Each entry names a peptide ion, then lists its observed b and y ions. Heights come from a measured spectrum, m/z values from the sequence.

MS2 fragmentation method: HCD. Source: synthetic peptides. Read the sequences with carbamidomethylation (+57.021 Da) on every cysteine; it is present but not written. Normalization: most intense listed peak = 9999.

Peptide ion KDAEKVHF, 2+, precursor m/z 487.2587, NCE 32
MZ=166.086 rel=1000 assignment=y1, MZ=244.129 rel=1500 assignment=b2, MZ=303.145 rel=9999 assignment=y2, MZ=315.166 rel=500 assignment=b3, MZ=365.698 rel=375 assignment=y6^2, MZ=402.214 rel=2000 assignment=y3,
MZ=404.719 rel=4750 assignment=b7^2, MZ=423.211 rel=625 assignment=y7^2, MZ=444.209 rel=1375 assignment=b4, MZ=530.309 rel=1625 assignment=y4, MZ=572.304 rel=1000 assignment=b5, MZ=659.351 rel=1250 assignment=y5,
MZ=671.372 rel=1375 assignment=b6, MZ=730.388 rel=4375 assignment=y6, MZ=808.431 rel=375 assignment=b7, MZ=845.415 rel=8125 assignment=y7

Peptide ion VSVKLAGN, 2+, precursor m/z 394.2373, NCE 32
MZ=133.061 rel=5600 assignment=y1, MZ=187.108 rel=5200 assignment=b2, MZ=190.082 rel=3501 assignment=y2, MZ=261.119 rel=1300 assignment=y3, MZ=374.203 rel=2600 assignment=y4, MZ=502.298 rel=9301 assignment=y5,
MZ=601.367 rel=6098 assignment=y6, MZ=688.399 rel=9999 assignment=y7

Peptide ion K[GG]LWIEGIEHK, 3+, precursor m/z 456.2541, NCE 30
MZ=147.113 rel=800 assignment=y1, MZ=263.653 rel=400 assignment=y4^2, MZ=271.658 rel=700 assignment=b3^2, MZ=284.172 rel=4199 assignment=y2, MZ=292.164 rel=1800 assignment=y5^2, MZ=356.229 rel=2199 assignment=b2,
MZ=356.685 rel=700 assignment=y6^2, MZ=413.214 rel=2700 assignment=y3, MZ=506.267 rel=1200 assignment=y8^2, MZ=526.298 rel=900 assignment=y4, MZ=542.309 rel=8998 assignment=b3, MZ=562.809 rel=400 assignment=y9^2,
MZ=583.320 rel=9999 assignment=y5, MZ=655.393 rel=2900 assignment=b4, MZ=712.362 rel=9198 assignment=y6, MZ=784.435 rel=600 assignment=b5, MZ=825.446 rel=3300 assignment=y7, MZ=841.457 rel=500 assignment=b6,
MZ=1011.526 rel=1500 assignment=y8, MZ=1124.610 rel=300 assignment=y9

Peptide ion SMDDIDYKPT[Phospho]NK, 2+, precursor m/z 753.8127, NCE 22
MZ=147.113 rel=1400 assignment=y1, MZ=219.080 rel=1600 assignment=b2, MZ=261.156 rel=3100 assignment=y2, MZ=334.107 rel=2600 assignment=b3, MZ=449.134 rel=7299 assignment=b4, MZ=539.223 rel=5200 assignment=y4,
MZ=562.218 rel=3701 assignment=b5, MZ=644.776 rel=5800 assignment=y10^2, MZ=667.317 rel=3601 assignment=y5, MZ=677.245 rel=7099 assignment=b6, MZ=830.381 rel=6201 assignment=y6, MZ=840.308 rel=4799 assignment=b7,
MZ=945.408 rel=9999 assignment=y7, MZ=968.403 rel=3200 assignment=b8, MZ=1058.492 rel=3601 assignment=y8, MZ=1288.546 rel=2199 assignment=y10

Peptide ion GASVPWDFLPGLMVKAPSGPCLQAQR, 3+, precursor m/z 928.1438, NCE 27
MZ=129.066 rel=645 assignment=b2, MZ=175.119 rel=968 assignment=y1, MZ=216.098 rel=6450 assignment=b3, MZ=315.166 rel=1936 assignment=b4, MZ=374.215 rel=645 assignment=y3, MZ=502.273 rel=645 assignment=y4,
MZ=557.277 rel=968 assignment=y10^2, MZ=592.796 rel=645 assignment=y11^2, MZ=656.843 rel=645 assignment=y12^2, MZ=706.377 rel=323 assignment=y13^2, MZ=771.898 rel=645 assignment=y14^2, MZ=872.441 rel=968 assignment=y7,
MZ=905.477 rel=9999 assignment=y17^2, MZ=927.485 rel=645 assignment=b18^2, MZ=929.462 rel=645 assignment=y8, MZ=962.019 rel=1290 assignment=y18^2, MZ=973.478 rel=968 assignment=b9, MZ=1016.494 rel=645 assignment=y9,
MZ=1035.553 rel=1290 assignment=y19^2, MZ=1093.066 rel=2580 assignment=y20^2, MZ=1113.547 rel=7094 assignment=y10, MZ=1184.584 rel=2903 assignment=y11, MZ=1186.106 rel=1290 assignment=y21^2, MZ=1234.632 rel=9032 assignment=y22^2,
MZ=1240.636 rel=645 assignment=b12, MZ=1312.679 rel=1612 assignment=y12, MZ=1327.683 rel=2580 assignment=y24^2, MZ=1411.747 rel=645 assignment=y13, MZ=1542.788 rel=645 assignment=y14, MZ=1809.946 rel=968 assignment=y17

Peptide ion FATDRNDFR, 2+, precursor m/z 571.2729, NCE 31
MZ=175.119 rel=700 assignment=y1, MZ=219.113 rel=400 assignment=b2, MZ=322.187 rel=9999 assignment=y2, MZ=354.183 rel=1300 assignment=y5^2, MZ=551.257 rel=200 assignment=y4, MZ=591.289 rel=100 assignment=b5,
MZ=705.331 rel=100 assignment=b6, MZ=820.358 rel=7499 assignment=b7, MZ=967.427 rel=200 assignment=b8